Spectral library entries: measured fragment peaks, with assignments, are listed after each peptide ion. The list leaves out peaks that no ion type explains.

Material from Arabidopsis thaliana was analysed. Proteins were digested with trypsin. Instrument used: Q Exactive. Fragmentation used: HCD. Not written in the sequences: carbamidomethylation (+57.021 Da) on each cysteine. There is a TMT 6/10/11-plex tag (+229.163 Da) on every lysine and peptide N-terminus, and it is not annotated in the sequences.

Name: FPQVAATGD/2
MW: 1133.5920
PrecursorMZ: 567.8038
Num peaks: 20
120.080 18 imm(F)
134.045 14 y1
145.097 6 internal-AT-CO
159.076 23 internal-TG
173.092 9 internal-AT
191.065 20 y2
226.118 10 internal-PQ
230.169 39 tag ion
274.103 6 y3-H2O
292.114 10 y3
345.140 8 y4-H2O
349.243 7 a1
377.235 38 b1
574.349 7 a3
602.346 100 b3
673.426 20 a4
701.419 40 b4
772.454 28 b5
815.495 5 a6
843.492 9 b6
Estimated confidence: strong